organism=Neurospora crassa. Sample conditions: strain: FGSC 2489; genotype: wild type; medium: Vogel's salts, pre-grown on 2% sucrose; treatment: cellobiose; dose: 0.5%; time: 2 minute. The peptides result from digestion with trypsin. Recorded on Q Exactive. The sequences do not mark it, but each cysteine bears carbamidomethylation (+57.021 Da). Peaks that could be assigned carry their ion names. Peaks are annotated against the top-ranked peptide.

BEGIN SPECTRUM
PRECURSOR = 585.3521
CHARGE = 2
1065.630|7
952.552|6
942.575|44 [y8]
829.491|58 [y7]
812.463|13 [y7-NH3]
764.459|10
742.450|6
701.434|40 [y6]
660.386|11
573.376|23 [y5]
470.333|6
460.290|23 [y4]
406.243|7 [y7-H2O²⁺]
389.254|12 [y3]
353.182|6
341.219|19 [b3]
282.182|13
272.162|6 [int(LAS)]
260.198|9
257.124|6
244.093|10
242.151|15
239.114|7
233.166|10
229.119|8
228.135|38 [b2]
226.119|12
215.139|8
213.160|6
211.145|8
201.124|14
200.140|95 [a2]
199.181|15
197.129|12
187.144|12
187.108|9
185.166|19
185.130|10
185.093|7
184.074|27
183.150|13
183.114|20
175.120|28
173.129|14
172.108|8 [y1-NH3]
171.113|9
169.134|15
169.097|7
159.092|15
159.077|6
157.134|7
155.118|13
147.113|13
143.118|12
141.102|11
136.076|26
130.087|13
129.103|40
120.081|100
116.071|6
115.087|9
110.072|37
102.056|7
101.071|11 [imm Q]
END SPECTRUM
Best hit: NLLQQLASLR[Methyl] 60%